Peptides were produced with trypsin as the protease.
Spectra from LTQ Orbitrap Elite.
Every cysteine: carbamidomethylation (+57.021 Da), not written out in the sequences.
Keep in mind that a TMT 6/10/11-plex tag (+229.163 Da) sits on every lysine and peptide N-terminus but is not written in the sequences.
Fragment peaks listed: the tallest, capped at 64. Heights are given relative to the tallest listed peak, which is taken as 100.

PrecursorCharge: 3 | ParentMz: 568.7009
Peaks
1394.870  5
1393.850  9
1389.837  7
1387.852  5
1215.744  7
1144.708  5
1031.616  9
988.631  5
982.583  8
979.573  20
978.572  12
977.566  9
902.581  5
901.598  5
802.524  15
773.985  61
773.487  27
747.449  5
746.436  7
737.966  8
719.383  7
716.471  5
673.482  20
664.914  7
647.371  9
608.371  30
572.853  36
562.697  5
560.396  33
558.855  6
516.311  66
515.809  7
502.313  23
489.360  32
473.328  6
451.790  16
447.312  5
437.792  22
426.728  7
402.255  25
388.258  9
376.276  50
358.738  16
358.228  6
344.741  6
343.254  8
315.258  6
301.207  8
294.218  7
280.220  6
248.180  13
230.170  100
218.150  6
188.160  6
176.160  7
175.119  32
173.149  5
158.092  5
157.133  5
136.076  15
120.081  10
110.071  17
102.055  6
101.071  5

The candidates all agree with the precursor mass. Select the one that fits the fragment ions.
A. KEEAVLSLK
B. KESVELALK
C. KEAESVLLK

Option B: KESVELALK. Matched b and y ions per candidate: 9 for A, 19 for B and 9 for C.

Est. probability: 99%
Ion assignments: 102.055 imm E | 230.170 cleaved tag | 294.218 b1++ | 358.738 b2++ | 376.276 y1 | 402.255 b3++ | 451.790 b4++ | 489.360 y2 | 516.311 b5++ | 560.396 y3 | 562.697 parent-H2O+++ | 572.853 b6++ | 608.371 b7++ | 664.914 b8++ | 673.482 y4 | 716.471 b2 | 802.524 y5 | 901.598 y6 | 988.631 y7 | 1031.616 b5 | 1144.708 b6 | 1215.744 b7